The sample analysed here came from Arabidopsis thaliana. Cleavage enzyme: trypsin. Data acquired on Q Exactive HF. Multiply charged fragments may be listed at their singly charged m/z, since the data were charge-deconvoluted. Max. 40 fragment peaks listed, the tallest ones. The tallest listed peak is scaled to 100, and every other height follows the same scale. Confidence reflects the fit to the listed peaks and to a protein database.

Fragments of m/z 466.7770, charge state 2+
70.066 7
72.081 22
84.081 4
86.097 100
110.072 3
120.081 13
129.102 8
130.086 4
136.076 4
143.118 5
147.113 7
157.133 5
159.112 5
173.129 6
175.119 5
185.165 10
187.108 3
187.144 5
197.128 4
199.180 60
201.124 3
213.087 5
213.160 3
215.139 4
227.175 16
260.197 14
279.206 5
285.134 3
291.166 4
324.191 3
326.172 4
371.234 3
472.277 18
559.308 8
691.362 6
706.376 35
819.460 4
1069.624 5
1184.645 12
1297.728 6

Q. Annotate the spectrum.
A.
y1 +K 147.11
y2 +L 260.20
y4 +PD 472.28
y5 +S 559.31
y6 +F 706.38
y7 +I 819.46
b2 +II 227.18
y1-18 129.10
y1-17 130.09
a2 199.18
PD internal 213.09
PDL internal 326.17
immonium P 70.07
immonium K-17 84.08
immonium L/I 86.10
immonium F 120.08

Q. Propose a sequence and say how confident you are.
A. IIFSPDLK 99%